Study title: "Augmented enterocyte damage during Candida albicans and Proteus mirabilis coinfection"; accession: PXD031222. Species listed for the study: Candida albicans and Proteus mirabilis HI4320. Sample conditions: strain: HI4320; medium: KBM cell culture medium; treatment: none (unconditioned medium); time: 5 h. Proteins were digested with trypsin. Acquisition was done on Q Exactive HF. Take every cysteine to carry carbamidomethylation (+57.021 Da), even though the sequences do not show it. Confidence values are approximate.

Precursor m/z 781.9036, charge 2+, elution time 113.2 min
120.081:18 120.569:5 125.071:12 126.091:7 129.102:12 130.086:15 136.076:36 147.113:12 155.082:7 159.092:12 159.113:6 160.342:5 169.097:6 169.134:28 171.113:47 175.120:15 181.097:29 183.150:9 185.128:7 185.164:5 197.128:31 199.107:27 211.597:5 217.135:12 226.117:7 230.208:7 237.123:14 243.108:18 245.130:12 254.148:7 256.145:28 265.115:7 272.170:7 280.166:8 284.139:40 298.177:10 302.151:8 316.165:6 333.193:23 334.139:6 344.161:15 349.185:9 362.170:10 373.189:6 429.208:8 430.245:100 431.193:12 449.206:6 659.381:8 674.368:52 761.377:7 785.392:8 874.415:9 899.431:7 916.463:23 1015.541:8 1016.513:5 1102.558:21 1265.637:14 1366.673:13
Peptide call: VPTYSVNQPFPWK (confidence 0.99)
Monoisotopic mass: 1561.7929 Da; Matched intensity: 80%; Cleavages seen: 10 of 12; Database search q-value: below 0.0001; Protein: Anaerobic glycerol-3-phosphate dehydrogenase subunit B (glpB, B4EWZ2); Neutral mass: 1561.793 Da; Order not shown by the fragments: V1-P2, P9-F10
Explained peaks: y1 147.113; y2 333.193; y3 430.245; y5 674.368; y7 916.463; y8 1015.541; y9 1102.558; y10 1265.637; y11 1366.673; b2 197.128; b3 298.177; b7 761.377; y1-H2O 129.102; y1-NH3 130.086; y2-NH3 316.165; y6-NH3 785.392; y7-NH3 899.431; b3-H2O 280.166; a2 169.134; int(PT-CO) 171.113; int(PT-H2O) 181.097; int(PT) 199.107; int(PF-CO) 217.135; int(QP) 226.117; int(NQ) 243.108; int(PF) 245.130; int(PW-CO) 256.145; int(PW) 284.139; int(PTY-H2O) 344.161; int(PTY) 362.170; int(QPF) 373.189; int(SVNQ) 429.208; int(PTYS) 449.206; immonium F 120.081; immonium Y 136.076; immonium W 159.092